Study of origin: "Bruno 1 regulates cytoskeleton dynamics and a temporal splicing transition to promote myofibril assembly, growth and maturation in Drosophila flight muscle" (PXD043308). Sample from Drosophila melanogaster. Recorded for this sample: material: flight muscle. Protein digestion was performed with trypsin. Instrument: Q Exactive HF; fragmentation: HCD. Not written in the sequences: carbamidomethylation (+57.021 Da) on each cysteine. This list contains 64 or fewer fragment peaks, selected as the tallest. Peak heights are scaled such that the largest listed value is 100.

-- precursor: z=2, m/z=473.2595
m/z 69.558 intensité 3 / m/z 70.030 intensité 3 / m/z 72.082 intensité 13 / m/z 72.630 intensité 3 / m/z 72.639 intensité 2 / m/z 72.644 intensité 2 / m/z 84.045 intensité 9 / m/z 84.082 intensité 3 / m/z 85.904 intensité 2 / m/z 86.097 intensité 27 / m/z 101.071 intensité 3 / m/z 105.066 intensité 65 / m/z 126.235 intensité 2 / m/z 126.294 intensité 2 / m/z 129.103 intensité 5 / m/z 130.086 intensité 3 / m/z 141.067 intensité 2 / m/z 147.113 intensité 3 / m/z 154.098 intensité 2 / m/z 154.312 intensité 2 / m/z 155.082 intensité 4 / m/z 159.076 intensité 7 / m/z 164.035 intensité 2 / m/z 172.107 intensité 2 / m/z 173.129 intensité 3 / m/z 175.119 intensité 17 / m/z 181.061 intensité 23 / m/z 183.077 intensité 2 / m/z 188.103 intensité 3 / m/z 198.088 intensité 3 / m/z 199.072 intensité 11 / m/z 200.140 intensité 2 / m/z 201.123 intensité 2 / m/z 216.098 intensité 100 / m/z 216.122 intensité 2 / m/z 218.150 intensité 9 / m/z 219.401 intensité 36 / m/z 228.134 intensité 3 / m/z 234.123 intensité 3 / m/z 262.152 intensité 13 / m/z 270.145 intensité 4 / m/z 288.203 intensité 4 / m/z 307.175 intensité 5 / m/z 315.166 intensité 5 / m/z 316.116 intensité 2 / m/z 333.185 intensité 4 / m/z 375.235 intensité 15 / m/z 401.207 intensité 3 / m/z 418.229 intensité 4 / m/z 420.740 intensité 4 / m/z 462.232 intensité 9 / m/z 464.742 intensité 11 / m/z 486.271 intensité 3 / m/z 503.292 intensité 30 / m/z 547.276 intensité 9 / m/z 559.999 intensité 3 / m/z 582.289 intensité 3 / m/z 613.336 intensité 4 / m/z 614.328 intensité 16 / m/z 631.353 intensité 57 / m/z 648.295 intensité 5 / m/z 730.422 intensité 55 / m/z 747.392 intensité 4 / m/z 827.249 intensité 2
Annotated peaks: 175.119 -> y1, 262.152 -> y2, 375.235 -> y3, 503.292 -> y4, 631.353 -> y5, 730.422 -> y6, 216.098 -> b2, 315.166 -> b3, 486.271 -> y4-NH3, 613.336 -> y5-H2O, 614.328 -> y5-NH3, 307.175 -> y5-H2O^2, 420.740 -> y7-H2O^2, 198.088 -> b2-H2O, 199.072 -> b2-NH3, 188.103 -> a2, 464.742 -> precursor-NH3^2, 173.129 -> int(LS-CO), 200.140 -> int(QV-CO), 201.123 -> int(LS), 228.134 -> int(QV), 72.082 -> V immonium, 84.045 -> Q-NH3 immonium, 86.097 -> L/I immonium, 101.071 -> Q immonium
Peptide: SQVQQLSR, probability 0.99
Mods: none
Molecular formula: C38H68N14O14
Calculated monoisotopic mass: 944.5039 Da
Precursor error: +0.5 ppm
Matched intensity: 63%
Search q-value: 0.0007
Neutral mass: 944.504 Da
Residues whose order the peaks leave open: S1-Q2